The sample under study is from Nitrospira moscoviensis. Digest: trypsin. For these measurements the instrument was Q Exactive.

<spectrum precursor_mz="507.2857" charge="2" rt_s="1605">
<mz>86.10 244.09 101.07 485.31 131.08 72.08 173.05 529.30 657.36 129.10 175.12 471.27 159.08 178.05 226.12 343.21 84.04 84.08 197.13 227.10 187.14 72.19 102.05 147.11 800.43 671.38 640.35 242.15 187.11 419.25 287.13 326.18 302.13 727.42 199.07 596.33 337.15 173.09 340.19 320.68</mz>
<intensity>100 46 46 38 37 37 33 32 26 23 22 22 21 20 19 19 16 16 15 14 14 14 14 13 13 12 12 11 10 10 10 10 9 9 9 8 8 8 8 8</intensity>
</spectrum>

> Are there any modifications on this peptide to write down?
No, nothing to report.

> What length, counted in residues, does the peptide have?
9 residues.

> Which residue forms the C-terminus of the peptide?
K, that is, lysine.

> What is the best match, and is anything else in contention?
SAQLEPQLK (prob. 90%)

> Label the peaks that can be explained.
147.11	y1 +K
485.31	y4 +PQL
727.42	y6 +LE
159.08	b2 +SA
287.13	b3 +Q
129.10	y1-H2O
596.33	y5-H2O
419.25	y7-H2O^2+
131.08	a2
340.19	internal LEP
84.04	immonium E-H2O
84.08	immonium K-NH3
86.10	immonium L/I
101.07	immonium Q
102.05	immonium E
Likely interfering peptide: DGALQSVPAR (2+, m/z 507.27): b2 173.05, y1 175.12, b3 244.09, y3 343.21, y5 529.30, y6 657.36